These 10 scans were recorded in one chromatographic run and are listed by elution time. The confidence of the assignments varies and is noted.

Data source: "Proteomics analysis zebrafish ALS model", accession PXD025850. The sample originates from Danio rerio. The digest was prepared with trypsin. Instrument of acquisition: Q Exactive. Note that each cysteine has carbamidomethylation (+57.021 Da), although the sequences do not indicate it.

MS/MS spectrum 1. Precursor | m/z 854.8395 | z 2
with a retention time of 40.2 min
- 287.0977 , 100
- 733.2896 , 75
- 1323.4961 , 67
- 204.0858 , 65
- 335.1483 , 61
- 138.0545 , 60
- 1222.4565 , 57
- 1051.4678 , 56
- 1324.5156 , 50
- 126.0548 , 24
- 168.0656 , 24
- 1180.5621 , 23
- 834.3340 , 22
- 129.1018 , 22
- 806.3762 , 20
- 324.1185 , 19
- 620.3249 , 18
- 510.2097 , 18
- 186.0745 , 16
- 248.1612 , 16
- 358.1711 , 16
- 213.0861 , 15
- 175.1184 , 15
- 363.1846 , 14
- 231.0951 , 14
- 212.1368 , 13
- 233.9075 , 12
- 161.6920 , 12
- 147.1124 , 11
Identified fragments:
y1: 175.12
y2: 335.15
y6: 733.29
y7: 834.33
y11: 1222.46
y12: 1323.50
b3: 287.10
int. ET-H2O: 213.09
int. ET: 231.10
Proposed peptide: DGNVTGDSETPGEDCR
Confidence: 90%
Also possible: n/a
Elemental formula: C64H101N21O32S; Monoisotopic mass: 1707.6642 Da; Intensity explained: 46%; Cleavages seen: 7 of 15

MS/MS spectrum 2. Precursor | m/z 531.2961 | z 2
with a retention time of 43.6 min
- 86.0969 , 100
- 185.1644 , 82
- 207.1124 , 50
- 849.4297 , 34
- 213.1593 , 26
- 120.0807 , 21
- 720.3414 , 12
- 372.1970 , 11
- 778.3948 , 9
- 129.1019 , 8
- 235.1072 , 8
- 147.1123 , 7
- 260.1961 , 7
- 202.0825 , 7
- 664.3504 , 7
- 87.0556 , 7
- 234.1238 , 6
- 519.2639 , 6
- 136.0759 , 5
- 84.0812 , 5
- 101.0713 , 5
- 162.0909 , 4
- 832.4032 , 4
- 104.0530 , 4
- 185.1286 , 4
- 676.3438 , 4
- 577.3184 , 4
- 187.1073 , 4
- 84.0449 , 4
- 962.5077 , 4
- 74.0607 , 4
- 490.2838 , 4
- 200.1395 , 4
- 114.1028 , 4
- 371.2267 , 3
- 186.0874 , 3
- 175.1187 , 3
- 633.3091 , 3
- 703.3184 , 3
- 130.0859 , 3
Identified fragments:
y1: 147.11
y2: 260.20
y4: 490.28
y5: 577.32
y6: 664.35
y7: 778.39
y8: 849.43
y9: 962.51
b2: 213.16
y1-H2O: 129.10
y1-NH3: 130.09
y3-H2O: 371.23
y8-NH3: 832.40
a2: 185.16
int. IA: 185.13
int. AN: 186.09
int. NS: 202.08
imm T: 74.06
imm E-H2O: 84.04
imm K-NH3: 84.08
imm L/I: 86.10
imm N: 87.06
Proposed peptide: VIANSSTELK
Confidence: 99%
Also possible: n/a
Elemental formula: C45H80N12O17; Monoisotopic mass: 1060.5764 Da; Intensity explained: 68%; Cleavages seen: 8 of 9

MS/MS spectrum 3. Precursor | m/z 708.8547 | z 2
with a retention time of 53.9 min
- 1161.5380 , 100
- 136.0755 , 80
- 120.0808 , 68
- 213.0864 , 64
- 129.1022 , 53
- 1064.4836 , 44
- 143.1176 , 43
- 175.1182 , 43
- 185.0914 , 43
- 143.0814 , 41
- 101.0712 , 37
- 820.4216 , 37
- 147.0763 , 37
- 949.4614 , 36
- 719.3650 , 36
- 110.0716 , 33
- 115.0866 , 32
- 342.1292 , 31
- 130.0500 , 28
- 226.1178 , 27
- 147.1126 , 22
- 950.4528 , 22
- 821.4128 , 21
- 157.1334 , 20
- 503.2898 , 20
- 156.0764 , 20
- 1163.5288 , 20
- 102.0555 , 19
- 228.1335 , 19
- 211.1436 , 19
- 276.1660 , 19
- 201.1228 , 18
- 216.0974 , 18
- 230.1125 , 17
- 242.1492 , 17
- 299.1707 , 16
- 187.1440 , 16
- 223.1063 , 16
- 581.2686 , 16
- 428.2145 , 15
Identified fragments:
y1: 175.12
y2: 276.17
y4: 503.29
y6: 719.37
y7: 820.42
y8: 949.46
y9: 1064.48
y10: 1161.54
y10^2+: 581.27
b2: 143.08
a2: 115.09
int. PDE: 342.13
imm Q: 101.07
imm E: 102.06
Proposed peptide: AALPDETSEQVTR
Confidence: 99%
Also possible: n/a
Elemental formula: C58H97N17O24; Monoisotopic mass: 1415.6892 Da; Intensity explained: 40%; Cleavages seen: 9 of 12

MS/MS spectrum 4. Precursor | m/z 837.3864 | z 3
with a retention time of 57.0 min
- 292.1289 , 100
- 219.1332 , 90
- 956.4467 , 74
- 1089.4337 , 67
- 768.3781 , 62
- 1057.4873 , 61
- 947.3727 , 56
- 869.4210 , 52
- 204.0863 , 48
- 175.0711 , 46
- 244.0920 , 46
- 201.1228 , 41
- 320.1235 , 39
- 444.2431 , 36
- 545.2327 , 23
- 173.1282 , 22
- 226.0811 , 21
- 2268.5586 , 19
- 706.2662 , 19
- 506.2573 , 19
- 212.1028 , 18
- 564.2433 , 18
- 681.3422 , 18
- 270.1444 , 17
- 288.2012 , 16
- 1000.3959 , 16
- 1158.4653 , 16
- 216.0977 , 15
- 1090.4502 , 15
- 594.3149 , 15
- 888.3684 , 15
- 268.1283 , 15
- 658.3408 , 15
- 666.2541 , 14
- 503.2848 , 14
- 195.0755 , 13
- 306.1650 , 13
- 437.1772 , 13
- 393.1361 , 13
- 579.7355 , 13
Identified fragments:
y6: 594.31
y7: 681.34
y8: 768.38
y9: 869.42
y10: 956.45
y11: 1057.49
b6: 658.34
int. KDSI: 444.24
Proposed peptide: VDKDSIGSSFDSSQTSTSSSSSSVK
Confidence: 90%
Also possible: n/a
Elemental formula: C100H164N28O47; Monoisotopic mass: 2509.1304 Da; Intensity explained: 27%; Cleavages seen: 7 of 24

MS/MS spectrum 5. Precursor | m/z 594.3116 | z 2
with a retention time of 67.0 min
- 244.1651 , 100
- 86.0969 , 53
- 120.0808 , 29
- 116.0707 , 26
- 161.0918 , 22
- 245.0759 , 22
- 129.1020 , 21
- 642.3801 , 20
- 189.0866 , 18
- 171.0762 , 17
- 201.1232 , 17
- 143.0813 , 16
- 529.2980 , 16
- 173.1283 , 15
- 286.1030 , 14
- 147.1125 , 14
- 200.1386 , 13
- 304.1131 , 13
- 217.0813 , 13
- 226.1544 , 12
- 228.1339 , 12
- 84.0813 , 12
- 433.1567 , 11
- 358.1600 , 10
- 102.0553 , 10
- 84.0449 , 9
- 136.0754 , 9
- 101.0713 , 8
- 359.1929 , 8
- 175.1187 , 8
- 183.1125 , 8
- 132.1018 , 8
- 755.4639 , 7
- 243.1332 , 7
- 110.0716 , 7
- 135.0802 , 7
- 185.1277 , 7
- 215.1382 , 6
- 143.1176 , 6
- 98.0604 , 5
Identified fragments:
y1: 147.11
y2: 244.17
y3: 359.19
y5: 529.30
y6: 642.38
y7: 755.46
b2: 189.09
b3: 304.11
b4: 433.16
y1-H2O: 129.10
y2-H2O: 226.15
b2-H2O: 171.08
b3-H2O: 286.10
a2: 161.09
int. LA: 185.13
int. EI-CO: 215.14
int. TD: 217.08
int. EI: 243.13
int. DE: 245.08
int. DEI: 358.16
imm E-H2O: 84.04
imm K-NH3: 84.08
imm L/I: 86.10
imm E: 102.06
Proposed peptide: STDEILAVDPK
Confidence: 99%
Also possible: n/a
Elemental formula: C51H86N12O20; Monoisotopic mass: 1186.6081 Da; Intensity explained: 70%; Cleavages seen: 8 of 10

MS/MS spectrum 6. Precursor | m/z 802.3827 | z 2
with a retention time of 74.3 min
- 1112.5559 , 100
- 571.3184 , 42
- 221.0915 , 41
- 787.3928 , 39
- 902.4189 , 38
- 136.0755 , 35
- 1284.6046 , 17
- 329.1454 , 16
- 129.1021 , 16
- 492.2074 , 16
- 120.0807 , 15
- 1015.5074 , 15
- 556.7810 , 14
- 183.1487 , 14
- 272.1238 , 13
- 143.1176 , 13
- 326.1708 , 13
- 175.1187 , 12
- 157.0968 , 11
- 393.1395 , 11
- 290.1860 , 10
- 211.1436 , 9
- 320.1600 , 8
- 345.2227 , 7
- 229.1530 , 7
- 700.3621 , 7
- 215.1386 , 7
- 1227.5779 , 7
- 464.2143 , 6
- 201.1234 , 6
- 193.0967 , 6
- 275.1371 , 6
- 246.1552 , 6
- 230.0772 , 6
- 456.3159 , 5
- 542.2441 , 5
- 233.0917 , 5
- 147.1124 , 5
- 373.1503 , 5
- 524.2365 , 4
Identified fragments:
y1: 175.12
y2: 246.16
y3: 345.22
y5: 571.32
y6: 700.36
y7: 787.39
y8: 902.42
y9: 1015.51
y10: 1112.56
y10^2+: 556.78
y11: 1227.58
y12: 1284.60
b2: 221.09
b3: 320.16
b5: 492.21
a2: 193.10
a5: 464.21
int. GV-CO: 129.10
int. GV: 157.10
int. PL-CO: 183.15
int. PL: 211.14
int. VGD: 272.12
int. DPL: 326.17
int. GVGD: 329.15
int. PLDSE: 542.24
imm Y: 136.08
Proposed peptide: YGVGDPLDSEPEVAR
Confidence: 99%
Also possible: n/a
Elemental formula: C69H106N18O26; Monoisotopic mass: 1602.7526 Da; Intensity explained: 83%; Cleavages seen: 12 of 14

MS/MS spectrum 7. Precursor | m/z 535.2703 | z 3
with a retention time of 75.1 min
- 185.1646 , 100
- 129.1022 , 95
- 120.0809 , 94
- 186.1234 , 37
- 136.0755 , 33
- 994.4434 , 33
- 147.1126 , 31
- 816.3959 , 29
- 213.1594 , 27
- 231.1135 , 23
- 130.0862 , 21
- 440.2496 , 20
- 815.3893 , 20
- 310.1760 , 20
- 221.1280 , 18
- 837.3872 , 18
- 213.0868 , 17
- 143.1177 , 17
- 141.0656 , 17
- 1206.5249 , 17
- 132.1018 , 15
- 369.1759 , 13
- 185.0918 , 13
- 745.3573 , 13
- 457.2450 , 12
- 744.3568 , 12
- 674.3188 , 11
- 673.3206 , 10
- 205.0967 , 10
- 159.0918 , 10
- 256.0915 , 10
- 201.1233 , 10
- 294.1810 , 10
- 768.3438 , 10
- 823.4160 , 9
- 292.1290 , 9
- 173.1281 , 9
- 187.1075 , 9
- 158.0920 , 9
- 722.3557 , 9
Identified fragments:
y1: 147.11
y2: 294.18
y5: 768.34
y7: 994.44
y9: 1206.52
b2: 213.16
y1-H2O: 129.10
y1-NH3: 130.09
y12-NH3^2+: 744.36
a2: 185.16
int. PD-CO: 185.09
int. GK: 186.12
int. PD: 213.09
imm F: 120.08
imm W: 159.09
Proposed peptide: VIGKPDPECQWFK
Confidence: 99%
Also possible: n/a
Elemental formula: C74H110N18O20S; Monoisotopic mass: 1602.7864 Da; Intensity explained: 59%; Cleavages seen: 6 of 12

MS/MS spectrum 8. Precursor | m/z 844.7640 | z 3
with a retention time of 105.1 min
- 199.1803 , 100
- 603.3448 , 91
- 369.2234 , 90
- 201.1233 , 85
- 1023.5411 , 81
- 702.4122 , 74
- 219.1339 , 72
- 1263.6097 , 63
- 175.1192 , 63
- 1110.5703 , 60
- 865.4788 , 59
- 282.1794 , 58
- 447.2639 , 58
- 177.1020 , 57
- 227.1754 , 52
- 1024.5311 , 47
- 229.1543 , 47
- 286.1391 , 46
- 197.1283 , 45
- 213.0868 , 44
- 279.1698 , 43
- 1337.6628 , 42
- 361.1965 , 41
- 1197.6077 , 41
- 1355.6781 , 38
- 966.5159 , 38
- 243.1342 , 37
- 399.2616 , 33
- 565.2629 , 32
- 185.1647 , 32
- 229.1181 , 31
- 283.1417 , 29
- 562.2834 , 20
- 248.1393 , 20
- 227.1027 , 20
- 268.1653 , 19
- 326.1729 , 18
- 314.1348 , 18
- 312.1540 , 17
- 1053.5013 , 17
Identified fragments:
y1: 175.12
y5: 603.34
y6: 702.41
y7: 865.48
y8: 966.52
y9: 1023.54
y10: 1110.57
y11: 1197.61
y13: 1355.68
b2: 227.18
y13-H2O: 1337.66
a2: 199.18
int. VSLV: 399.26
Proposed peptide: LLSGFTADTSALGTSSGTYVSLVER
Confidence: 90%
Also possible: n/a
Elemental formula: C110H178N28O40; Monoisotopic mass: 2531.2755 Da; Intensity explained: 41%; Cleavages seen: 10 of 24

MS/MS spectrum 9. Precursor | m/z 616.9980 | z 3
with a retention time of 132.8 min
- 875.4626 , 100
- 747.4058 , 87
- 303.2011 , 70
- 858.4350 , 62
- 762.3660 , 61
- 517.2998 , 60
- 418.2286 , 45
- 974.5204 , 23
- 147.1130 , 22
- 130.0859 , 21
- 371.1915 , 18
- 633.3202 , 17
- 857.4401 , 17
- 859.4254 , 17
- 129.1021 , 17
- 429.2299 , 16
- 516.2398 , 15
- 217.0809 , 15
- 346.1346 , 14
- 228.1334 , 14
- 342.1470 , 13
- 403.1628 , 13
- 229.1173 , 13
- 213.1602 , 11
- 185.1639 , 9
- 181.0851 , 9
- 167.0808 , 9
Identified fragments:
y1: 147.11
y3: 303.20
y4: 418.23
y5: 517.30
y7: 747.41
b6: 633.32
b7: 762.37
b8: 875.46
b9: 974.52
y1-H2O: 129.10
y1-NH3: 130.09
y8-NH3: 858.44
y8-H2O^2+: 429.23
b5-H2O: 516.24
b8-H2O: 857.44
int. LV-CO: 185.16
int. LV: 213.16
int. SE: 217.08
int. VQ: 228.13
int. EV: 229.12
int. VVDG: 371.19
Proposed peptide: LGFSEVELVQMVVDGVK
Confidence: 99%
Also possible: n/a
Elemental formula: C83H137N19O26S; Monoisotopic mass: 1847.9703 Da; Intensity explained: 90%; Cleavages seen: 9 of 16

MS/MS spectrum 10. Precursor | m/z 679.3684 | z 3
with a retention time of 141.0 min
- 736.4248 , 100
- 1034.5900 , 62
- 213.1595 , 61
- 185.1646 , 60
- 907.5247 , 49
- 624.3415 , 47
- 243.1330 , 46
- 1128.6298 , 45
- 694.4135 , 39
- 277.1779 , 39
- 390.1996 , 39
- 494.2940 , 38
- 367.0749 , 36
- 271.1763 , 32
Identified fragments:
y4: 494.29
y6: 736.42
y10: 1034.59
int. IEF: 390.20
Proposed peptide: TTTNVLGDSIGAGIIEFLSK
Confidence: 60%
Also possible: n/a